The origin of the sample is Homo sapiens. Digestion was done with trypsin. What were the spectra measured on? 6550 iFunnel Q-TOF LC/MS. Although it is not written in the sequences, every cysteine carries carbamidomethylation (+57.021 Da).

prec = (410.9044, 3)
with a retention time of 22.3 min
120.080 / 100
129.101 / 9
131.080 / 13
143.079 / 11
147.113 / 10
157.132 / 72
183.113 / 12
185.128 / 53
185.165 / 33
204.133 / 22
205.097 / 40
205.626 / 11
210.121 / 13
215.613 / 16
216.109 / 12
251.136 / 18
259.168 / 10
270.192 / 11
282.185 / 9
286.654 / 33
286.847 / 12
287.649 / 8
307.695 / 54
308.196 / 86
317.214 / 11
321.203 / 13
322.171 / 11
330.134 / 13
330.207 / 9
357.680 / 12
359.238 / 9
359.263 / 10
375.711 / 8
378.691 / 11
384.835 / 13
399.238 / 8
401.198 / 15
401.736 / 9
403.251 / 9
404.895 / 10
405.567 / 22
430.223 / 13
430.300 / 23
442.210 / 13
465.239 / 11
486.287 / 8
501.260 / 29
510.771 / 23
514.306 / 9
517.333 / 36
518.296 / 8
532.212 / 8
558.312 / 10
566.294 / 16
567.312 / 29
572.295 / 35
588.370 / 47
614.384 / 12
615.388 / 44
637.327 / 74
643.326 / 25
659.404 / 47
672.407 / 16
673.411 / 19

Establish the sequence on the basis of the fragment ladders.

Precursor m/z = 410.9044, charge = 3+, neutral mass = 1229.691 Da.

With water plus a proton (19.018) as the starting point, the y ladder from the C-terminus reads:
y1 147.113: +128.095 = K
y2 204.133: +57.020 = G
y3 317.214: +113.081 = L/I
y4 430.300: +113.086 = L/I
y5 517.333: +87.033 = S
y6 588.370: +71.037 = A
y7 659.404: +71.034 = A
Going from the last y ion to the whole peptide (MH+): 571.29 = an open gap

b-ion ladder, read starting at the N-terminus, from a single proton (1.007):
b2 270.192: +269.185 = maybe L/I + R; order not shown
b3 430.223: +160.031 = C(+57.02)
b4 501.260: +71.037 = A
b5 572.295: +71.035 = A
b6 643.326: +71.031 = A

So far the sequence reads <gap 269.185>CAAAASLLGK, with masses in place of the unread parts. Mass does not tell L from I, so L stands for either.

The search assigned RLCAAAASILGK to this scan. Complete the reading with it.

The gap of 269.185 is RL, calculated 269.185.
Peptide mass: 1229.691 Da (calculated).

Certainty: confident, 99%
Matched peaks:
y1-H2O: 129.101
y1: 147.113
y2: 204.133
b3++: 215.613
b4++: 251.136
y5++: 259.168
b2: 270.192
b5++: 286.654
y3: 317.214
y7-H2O++: 321.203
b6++: 322.171
y7++: 330.207
b8++: 401.198
prec-H2O+++: 404.895
b3: 430.223
y4: 430.300
b4: 501.260
y5: 517.333
b5: 572.295
y6: 588.370
b6: 643.326
y7: 659.404